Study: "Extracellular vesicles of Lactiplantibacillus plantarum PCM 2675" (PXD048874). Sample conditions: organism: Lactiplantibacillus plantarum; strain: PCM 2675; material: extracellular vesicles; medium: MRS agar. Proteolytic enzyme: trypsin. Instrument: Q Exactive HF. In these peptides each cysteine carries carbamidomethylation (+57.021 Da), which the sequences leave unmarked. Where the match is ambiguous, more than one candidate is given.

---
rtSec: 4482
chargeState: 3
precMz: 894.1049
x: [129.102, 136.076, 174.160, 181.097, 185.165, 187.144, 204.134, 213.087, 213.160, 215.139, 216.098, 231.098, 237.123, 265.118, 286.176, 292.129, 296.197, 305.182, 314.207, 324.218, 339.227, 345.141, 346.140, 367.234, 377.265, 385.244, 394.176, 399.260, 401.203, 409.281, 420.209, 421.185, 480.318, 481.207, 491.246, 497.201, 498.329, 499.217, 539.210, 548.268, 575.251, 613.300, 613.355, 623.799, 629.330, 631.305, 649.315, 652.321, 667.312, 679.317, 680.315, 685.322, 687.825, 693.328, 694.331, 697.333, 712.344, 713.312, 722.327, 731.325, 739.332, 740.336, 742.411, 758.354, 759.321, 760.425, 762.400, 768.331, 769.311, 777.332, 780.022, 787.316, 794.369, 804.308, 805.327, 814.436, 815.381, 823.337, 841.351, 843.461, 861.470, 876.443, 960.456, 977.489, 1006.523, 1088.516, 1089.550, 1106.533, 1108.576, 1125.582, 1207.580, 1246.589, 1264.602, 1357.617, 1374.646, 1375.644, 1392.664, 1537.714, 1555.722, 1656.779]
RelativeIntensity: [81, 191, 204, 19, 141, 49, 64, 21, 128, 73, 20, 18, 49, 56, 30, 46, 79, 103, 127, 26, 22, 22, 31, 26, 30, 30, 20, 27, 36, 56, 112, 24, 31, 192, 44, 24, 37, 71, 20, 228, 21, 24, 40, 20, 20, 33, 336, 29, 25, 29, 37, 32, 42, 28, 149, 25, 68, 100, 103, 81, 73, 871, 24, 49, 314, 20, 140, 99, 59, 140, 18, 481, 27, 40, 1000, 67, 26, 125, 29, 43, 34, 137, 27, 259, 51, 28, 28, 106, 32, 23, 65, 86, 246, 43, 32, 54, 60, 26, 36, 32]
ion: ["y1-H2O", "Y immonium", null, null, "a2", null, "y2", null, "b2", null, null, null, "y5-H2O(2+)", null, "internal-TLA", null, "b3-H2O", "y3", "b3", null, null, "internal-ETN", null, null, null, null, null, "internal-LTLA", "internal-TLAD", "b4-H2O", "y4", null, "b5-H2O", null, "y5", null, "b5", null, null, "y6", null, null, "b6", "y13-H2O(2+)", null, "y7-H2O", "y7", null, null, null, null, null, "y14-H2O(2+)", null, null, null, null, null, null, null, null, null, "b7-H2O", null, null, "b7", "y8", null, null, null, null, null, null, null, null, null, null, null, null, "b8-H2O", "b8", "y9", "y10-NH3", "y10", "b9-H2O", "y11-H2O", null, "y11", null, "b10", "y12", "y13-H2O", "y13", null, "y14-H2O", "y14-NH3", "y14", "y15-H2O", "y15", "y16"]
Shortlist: {"VLTLADFTYTYQGTETNLTGADTGK": "99%"}
Modified residues: none | Molecular formula: C118H182N28O43 | Theoretical neutral mass: 2679.2916 Da | Error: +0.5 ppm | Bond coverage: 21 of 24 | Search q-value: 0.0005 | Neutral mass: 2679.293 Da